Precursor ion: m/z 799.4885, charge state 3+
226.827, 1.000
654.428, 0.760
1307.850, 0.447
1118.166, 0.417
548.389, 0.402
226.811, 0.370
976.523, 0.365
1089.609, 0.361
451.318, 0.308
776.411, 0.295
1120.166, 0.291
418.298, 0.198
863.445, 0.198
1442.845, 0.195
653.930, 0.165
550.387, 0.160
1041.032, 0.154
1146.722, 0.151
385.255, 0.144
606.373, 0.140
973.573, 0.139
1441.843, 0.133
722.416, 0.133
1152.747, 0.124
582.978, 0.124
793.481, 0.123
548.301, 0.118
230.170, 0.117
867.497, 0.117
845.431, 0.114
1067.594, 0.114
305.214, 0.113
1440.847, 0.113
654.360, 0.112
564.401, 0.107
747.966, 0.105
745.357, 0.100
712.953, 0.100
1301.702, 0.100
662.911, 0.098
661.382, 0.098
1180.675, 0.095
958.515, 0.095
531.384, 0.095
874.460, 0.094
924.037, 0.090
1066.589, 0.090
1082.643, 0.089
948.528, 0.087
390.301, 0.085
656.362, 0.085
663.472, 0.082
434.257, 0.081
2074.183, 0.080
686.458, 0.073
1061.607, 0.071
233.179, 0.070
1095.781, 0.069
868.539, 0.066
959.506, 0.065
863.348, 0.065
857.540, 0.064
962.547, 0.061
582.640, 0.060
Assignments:
* 451.318 = y1
* 550.387 = y2
* 663.472 = y3
* 1095.781 = y4
* 548.389 = y4(2+)
* 1307.850 = y6
* 654.428 = y6(2+)
* 868.539 = y10(2+)
* 434.257 = b1
* 548.301 = b2
* 661.382 = b3
* 776.411 = b4
* 863.445 = b5
* 976.523 = b6
* 1089.609 = b7
* 1301.702 = b9
* 867.497 = b10(2+)
* 924.037 = b11(2+)
* 973.573 = b12(2+)
* 845.431 = b5-18
* 958.515 = b6-18
* 959.506 = b6-17
* 948.528 = a6
* 1061.607 = a7
* 793.481 = precursor-18(3+)
* 857.540 = internal-PDK(tmtpro)LV
* 305.214 = intact tag
Proposed peptide: (tmtpro)-ENLDSLIPDK(tmtpro)LVK(tmtpro)
Probability: 99%
Modifications: a TMTpro tag on the N-terminus, a TMTpro tag on K10 and a TMTpro tag on K13
Formula: C90[13C]21H189N19[15N]6O31
Precursor error: -3.0 ppm
Cleavages seen: 11 of 12
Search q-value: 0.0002
Taxon: Bdellovibrio bacteriovorus
Measured neutral mass: 2395.444 Da
Order not fixed by the main ion series: P8-D9

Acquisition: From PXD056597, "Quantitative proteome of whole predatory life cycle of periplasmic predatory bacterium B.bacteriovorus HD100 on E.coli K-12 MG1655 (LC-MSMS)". Species sampled: Bdellovibrio bacteriovorus HD100. Sample conditions: strain: HD100 and K-12 MG1655; material: cell pellet; genotype: wild type; medium: Ca/HEPES buffer. Proteolysis: trypsin. Source instrument: Orbitrap Fusion Lumos.